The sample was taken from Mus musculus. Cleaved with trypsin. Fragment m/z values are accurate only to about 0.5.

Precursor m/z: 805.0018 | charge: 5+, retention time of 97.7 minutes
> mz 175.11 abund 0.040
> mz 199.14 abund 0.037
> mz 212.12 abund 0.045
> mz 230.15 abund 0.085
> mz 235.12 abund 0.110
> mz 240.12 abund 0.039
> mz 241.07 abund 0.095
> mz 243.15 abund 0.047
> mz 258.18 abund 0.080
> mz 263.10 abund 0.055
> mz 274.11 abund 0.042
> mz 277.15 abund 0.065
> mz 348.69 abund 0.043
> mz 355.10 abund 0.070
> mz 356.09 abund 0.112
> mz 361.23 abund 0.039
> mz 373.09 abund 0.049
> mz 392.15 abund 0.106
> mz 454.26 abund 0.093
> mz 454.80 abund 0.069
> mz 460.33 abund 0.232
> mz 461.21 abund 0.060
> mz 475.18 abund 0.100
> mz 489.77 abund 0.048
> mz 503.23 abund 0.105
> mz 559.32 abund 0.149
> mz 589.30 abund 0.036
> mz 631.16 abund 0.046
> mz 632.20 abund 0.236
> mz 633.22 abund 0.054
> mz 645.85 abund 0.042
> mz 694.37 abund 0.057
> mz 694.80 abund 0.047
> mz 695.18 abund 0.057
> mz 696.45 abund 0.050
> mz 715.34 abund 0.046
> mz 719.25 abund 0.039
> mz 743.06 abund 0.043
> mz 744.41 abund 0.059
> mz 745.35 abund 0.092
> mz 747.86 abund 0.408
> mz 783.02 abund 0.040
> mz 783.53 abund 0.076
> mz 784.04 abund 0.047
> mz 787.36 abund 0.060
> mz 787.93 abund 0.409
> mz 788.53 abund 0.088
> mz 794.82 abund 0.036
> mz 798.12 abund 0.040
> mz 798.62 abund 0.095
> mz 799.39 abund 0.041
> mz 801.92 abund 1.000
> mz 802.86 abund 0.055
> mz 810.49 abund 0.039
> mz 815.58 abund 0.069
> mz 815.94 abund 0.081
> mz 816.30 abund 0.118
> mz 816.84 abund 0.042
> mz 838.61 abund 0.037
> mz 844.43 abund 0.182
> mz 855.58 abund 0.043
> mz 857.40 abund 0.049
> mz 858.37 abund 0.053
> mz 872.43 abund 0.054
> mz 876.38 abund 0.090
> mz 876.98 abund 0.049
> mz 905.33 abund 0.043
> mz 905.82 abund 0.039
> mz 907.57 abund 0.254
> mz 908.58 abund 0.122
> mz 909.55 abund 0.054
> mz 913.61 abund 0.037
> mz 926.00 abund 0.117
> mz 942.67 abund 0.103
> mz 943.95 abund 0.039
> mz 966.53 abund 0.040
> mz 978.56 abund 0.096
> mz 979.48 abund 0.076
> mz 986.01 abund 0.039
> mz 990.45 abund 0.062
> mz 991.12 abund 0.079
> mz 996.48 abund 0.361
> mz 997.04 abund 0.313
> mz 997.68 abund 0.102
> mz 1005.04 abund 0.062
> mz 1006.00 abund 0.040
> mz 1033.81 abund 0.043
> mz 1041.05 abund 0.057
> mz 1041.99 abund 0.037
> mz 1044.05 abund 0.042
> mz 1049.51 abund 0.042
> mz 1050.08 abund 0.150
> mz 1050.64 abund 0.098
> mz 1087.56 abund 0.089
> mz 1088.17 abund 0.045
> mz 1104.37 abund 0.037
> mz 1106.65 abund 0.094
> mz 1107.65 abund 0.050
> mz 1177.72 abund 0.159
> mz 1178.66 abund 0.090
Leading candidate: QEDFELLC[Carbamidomethyl]PDGTRKPVKDFASC[Carbamidomethyl]HLAQAPNHVVVSR (near certain)
Modified residues: carbamidomethylation on C8 and carbamidomethylation on C22
Formula: C174H274N52O54S2
Monoisotopic mass: 4019.9734 Da
Precursor error: -0.2 ppm
Share of listed intensity explained: 30%
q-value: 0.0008
Order not shown by the fragments: Q1-E2, F4-L6, L7-C8, P9-L24, V33-S34
Annotation: {"y1": 175.11, "a2": 230.15, "b2-H2O": 240.12, "b2-NH3": 241.07, "b2": 258.18, "b3-NH3": 356.09, "y3": 361.23, "b3": 373.09, "y8^2": 454.26, "y4": 460.33, "y4 isotope": 461.21, "b4-NH3": 503.23, "y5": 559.32, "y6": 696.45, "b6-NH3": 745.35, "y7": 810.49, "b7-H2O": 857.40, "y8": 907.57, "y8 isotope": 908.58, "y9": 978.56, "y9 isotope": 979.48, "y27^3": 996.48, "y29^3": 1087.56, "y10": 1106.65, "y10 isotope": 1107.65, "y11": 1177.72, "y11 isotope": 1178.66}